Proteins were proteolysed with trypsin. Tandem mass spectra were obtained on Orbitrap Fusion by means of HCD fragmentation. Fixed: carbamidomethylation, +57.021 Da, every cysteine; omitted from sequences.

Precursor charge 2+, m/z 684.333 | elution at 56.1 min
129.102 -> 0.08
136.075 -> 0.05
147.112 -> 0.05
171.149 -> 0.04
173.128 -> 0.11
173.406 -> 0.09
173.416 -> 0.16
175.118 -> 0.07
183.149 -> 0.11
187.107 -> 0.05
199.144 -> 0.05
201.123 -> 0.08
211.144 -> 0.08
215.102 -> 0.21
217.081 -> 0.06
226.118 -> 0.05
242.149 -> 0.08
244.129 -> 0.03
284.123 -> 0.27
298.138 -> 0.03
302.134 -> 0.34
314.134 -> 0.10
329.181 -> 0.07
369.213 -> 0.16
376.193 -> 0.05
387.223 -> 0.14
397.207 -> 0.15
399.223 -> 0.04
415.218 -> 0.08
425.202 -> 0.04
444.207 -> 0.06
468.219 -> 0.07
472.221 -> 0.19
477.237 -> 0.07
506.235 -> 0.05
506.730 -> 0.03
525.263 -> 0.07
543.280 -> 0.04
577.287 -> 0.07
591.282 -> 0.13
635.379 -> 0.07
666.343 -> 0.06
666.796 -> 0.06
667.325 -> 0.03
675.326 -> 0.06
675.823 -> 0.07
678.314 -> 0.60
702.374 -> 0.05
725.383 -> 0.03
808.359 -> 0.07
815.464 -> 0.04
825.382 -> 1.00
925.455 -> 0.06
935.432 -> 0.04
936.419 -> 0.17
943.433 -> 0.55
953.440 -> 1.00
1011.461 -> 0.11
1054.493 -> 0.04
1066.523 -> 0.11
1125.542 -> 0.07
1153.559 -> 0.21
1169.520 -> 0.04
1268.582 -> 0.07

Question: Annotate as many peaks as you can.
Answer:
y1 175.118
y3 376.193
y4 477.237
y5 591.282
y6 678.314
y7 825.382
y8 953.440
y9 1066.523
y10 1153.559
y10²⁺ 577.287
y11 1268.582
b2 215.102
b3 302.134
b4 415.218
b5 543.280
y7-NH3 808.359
y8-H2O 935.432
y8-NH3 936.419
y8-H2O²⁺ 468.219
b3-H2O 284.123
b4-H2O 397.207
b5-H2O 525.263
a2 187.107
a4 387.223
precursor-H2O²⁺ 675.326
SI-CO internal 173.128
SI internal 201.123
IQ internal 242.149
SIQ internal 329.181
DSIQ internal 444.207
precursor-H2O²⁺ M+1 675.823

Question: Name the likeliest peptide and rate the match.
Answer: VDSIQFSNTSNR
Confidence: high, 99%

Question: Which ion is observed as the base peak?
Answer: m/z 953.440 is due to y8, that is, the last 8 residues (QFSNTSNR), charge 1+.